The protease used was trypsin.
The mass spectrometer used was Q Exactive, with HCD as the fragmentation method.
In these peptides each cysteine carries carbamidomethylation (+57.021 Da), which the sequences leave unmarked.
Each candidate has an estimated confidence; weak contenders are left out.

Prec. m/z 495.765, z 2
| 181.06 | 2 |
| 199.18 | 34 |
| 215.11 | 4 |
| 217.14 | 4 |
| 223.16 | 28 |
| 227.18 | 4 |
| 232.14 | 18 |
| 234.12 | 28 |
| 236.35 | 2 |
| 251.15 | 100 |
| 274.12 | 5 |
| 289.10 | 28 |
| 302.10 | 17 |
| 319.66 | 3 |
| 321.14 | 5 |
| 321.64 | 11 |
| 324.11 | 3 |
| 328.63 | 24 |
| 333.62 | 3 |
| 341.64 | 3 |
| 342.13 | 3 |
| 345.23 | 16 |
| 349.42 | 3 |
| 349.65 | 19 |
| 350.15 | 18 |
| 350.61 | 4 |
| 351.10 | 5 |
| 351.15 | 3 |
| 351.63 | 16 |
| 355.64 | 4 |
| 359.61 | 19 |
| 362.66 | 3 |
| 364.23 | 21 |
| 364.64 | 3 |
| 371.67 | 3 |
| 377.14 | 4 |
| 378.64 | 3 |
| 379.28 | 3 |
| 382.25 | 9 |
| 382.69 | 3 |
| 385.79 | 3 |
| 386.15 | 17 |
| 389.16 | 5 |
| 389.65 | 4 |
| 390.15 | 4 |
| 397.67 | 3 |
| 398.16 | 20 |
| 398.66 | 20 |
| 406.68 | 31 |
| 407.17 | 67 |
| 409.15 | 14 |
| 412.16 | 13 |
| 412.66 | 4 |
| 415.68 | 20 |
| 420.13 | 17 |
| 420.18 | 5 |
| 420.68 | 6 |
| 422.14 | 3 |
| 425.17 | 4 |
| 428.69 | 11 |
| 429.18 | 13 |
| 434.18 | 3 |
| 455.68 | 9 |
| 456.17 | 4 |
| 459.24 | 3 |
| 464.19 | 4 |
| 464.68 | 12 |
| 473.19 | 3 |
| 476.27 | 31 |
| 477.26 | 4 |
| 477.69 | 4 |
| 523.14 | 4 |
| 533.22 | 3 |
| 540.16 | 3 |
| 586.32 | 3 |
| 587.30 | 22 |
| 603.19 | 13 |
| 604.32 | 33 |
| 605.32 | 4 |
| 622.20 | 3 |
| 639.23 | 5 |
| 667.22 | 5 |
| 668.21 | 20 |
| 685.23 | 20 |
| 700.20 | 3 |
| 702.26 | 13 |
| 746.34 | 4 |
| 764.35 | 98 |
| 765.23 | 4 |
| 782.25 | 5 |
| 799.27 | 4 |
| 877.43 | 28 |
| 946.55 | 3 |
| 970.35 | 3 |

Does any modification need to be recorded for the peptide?
No, none to report.

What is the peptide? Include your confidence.
ILCQMIGR (99%)

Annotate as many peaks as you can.
199.18 (a2), 215.11 (y2-NH3), 227.18 (b2), 232.14 (y2), 345.23 (y3), 382.69 (y6^2), 459.24 (y4-NH3), 476.27 (y4), 533.22 (internal LCQM), 587.30 (y5-NH3), 604.32 (y5), 764.35 (y6), 877.43 (y7)